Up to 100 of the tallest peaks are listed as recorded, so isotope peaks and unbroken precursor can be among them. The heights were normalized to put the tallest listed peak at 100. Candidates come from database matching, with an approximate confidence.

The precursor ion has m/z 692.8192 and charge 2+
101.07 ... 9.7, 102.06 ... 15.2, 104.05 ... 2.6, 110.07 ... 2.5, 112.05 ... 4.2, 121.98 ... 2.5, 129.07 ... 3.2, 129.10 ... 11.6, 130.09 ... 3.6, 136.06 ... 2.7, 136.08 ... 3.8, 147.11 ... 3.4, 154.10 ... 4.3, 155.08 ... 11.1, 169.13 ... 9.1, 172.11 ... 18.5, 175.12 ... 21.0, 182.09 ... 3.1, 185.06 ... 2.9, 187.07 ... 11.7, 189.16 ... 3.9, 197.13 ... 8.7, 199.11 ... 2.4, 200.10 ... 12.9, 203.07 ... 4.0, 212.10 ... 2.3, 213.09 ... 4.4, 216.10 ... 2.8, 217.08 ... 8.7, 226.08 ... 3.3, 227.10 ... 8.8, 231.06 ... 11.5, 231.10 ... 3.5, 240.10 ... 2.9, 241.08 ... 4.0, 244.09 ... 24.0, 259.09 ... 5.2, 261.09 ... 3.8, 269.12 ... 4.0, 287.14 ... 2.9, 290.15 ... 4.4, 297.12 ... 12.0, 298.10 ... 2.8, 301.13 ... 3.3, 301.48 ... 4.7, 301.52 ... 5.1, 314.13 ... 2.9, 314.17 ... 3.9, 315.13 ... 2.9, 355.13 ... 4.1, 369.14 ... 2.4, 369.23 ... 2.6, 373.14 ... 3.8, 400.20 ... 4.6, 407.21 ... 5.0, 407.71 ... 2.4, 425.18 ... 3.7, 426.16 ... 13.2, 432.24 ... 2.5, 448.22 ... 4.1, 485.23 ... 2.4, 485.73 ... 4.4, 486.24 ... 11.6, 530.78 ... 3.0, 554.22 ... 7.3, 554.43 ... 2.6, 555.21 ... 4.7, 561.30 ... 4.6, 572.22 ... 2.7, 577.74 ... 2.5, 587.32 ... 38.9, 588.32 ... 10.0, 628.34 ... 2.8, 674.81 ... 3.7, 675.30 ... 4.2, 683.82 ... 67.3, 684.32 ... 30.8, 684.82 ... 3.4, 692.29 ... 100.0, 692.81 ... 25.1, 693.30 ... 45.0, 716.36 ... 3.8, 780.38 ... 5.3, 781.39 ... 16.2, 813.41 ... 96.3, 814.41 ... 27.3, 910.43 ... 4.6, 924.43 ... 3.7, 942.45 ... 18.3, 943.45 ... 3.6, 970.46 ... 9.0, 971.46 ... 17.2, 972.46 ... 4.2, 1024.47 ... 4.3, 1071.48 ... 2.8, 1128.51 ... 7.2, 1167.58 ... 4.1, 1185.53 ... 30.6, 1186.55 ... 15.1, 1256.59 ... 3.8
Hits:
1. QAGGEEPEPSLDR (99%)
Formula: C56H89N17O24 | Monoisotopic mass: 1383.6266 Da | Bonds covered: 10 of 12 | Taxon: Gallus gallus | Neutral mass: 1383.624 Da | Order not shown by the fragments: P9-L11
Annotation:
  813.41 y7
  683.82 parent-18^2+
  587.32 y5
  684.32 parent-18^2+ 13C
  1185.53 y11
  814.41 y7 13C
  244.09 int GGE
  175.12 y1
  172.11 a2
  942.45 y8
  102.06 imm. E
  426.16 b5-17
  200.10 b2
  297.12 b4-17
  187.07 int GE
  588.32 y5 13C
  101.07 a1
  227.10 int EP
  554.22 b6-18
  1128.51 y10
  259.09 int EE
  407.21 y7^2+
  555.21 b6-17
  290.15 y2
  241.08 int EE-18
  716.36 y6
  1256.59 y12
  373.14 int GGEE
  425.18 b5-18
  924.43 y8-18
  943.45 y8 13C
  231.10 int EE-28
  684.82 parent-18^2+ 13C2
  226.08 int GGE-18
  129.07 int AG
  182.09 b2-18
  240.10 b3-17
  314.13 int EPS
  1071.48 y9
  572.22 b6
  199.11 int EP-28
  407.71 y7^2+ 13C

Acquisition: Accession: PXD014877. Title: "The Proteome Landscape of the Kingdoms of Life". Recorded for this sample: organism: Gallus gallus; fraction: high-pH fraction 7. Proteins were proteolysed with trypsin. The instrument in this experiment was Q Exactive; ions were fragmented by HCD.